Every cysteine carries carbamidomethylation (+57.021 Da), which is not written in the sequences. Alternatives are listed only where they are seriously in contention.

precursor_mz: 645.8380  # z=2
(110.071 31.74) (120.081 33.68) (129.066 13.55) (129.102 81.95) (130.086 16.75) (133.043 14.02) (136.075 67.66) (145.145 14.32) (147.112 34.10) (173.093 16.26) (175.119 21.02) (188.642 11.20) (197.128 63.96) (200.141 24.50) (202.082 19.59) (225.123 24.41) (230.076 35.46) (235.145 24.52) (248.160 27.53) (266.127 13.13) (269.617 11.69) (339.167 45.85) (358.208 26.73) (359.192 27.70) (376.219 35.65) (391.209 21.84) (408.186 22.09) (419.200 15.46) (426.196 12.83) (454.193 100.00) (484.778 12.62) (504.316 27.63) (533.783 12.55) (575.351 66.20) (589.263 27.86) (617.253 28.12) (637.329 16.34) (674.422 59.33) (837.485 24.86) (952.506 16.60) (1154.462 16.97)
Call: [Gln->pyro-Glu]-QINDYVAKQTK (confidence 99%)
Calculated mass: 1289.6616 Da
Error: -0.1 ppm
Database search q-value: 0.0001
Protein: Plasma serine protease inhibitor (SERPINA5, P05154)
Measured neutral mass: 1289.661 Da
Identified fragments:
- y1-H2O, 129.102
- y1-NH3, 130.086
- imm Y, 136.075
- y1, 147.112
- a2, 197.128
- int AK, 200.141
- int ND-CO, 202.082
- b2, 225.123
- int ND, 230.076
- y2, 248.160
- b3, 339.167
- y3-H2O, 358.208
- y3-NH3, 359.192
- y3, 376.219
- a4, 426.196
- b4, 454.193
- y4, 504.316
- y9^2, 533.783
- y5, 575.351
- a5, 589.263
- b5, 617.253
- prec-NH3^2, 637.329
- y6, 674.422
- y7, 837.485
- y8, 952.506

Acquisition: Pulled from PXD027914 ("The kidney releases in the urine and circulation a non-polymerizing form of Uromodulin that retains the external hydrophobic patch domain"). Origin (species): Homo sapiens. Sample conditions: material: urine; method: Orbitrap Exploris 480, FAIMS 3 compensation voltages, 180 min gradient. Enzyme: trypsin. Tandem mass spectra were obtained by HCD.